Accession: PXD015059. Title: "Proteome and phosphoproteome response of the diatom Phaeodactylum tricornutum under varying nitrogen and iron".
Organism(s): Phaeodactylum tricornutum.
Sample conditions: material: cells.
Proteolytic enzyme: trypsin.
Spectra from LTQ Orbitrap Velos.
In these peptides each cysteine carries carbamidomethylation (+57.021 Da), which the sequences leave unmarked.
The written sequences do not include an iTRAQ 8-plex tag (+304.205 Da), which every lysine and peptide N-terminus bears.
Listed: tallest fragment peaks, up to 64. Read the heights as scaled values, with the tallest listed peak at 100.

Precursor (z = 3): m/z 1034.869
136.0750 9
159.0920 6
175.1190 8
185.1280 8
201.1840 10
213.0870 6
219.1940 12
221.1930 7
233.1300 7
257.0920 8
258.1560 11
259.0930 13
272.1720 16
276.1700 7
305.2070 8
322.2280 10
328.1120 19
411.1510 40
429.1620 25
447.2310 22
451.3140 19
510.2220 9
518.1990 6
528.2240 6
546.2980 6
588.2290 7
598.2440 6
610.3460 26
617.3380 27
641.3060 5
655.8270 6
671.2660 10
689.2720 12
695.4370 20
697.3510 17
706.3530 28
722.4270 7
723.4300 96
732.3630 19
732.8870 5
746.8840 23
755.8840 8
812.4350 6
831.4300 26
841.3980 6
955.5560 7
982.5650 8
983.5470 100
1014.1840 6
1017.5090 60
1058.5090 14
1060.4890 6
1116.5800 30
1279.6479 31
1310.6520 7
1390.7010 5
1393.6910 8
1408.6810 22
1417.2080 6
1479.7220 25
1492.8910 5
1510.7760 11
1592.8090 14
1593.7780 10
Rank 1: YAALPYPDDTVLAEYVWVDAVGNTR [0.99]
Modifications: only the fixed ones
Chemical formula: C136[13C]7H212N33[15N]O43
Calculated monoisotopic mass: 3101.5653 Da
Explained intensity: 64%
Cleavages seen: 17 of 24
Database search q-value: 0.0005
Protein match: Uncharacterized protein (PTTT1_LOCUS15413, A0A8J9TA02)
Residues: 53-77
Marked peaks: 175.1190 (y1), 276.1700 (y2), 447.2310 (y4), 546.2980 (y5), 617.3380 (y6), 732.3630 (y7), 831.4300 (y8), 1017.5090 (y9), 1116.5800 (y10), 1279.6479 (y11), 1408.6810 (y12), 1479.7220 (y13), 1592.8090 (y14), 610.3460 (b3), 723.4300 (b4), 983.5470 (b6), 1310.6520 (b9), 1510.7760 (b11), 258.1560 (y2-H2O), 1393.6910 (b10-H2O), 695.4370 (a4), 955.5560 (a6), 185.1280 (internal-AL), 213.0870 (internal-PD), 328.1120 (internal-PDD), 429.1620 (internal-PDDT), 588.2290 (internal-PYPDD), 136.0750 (imm. Y), 159.0920 (imm. W)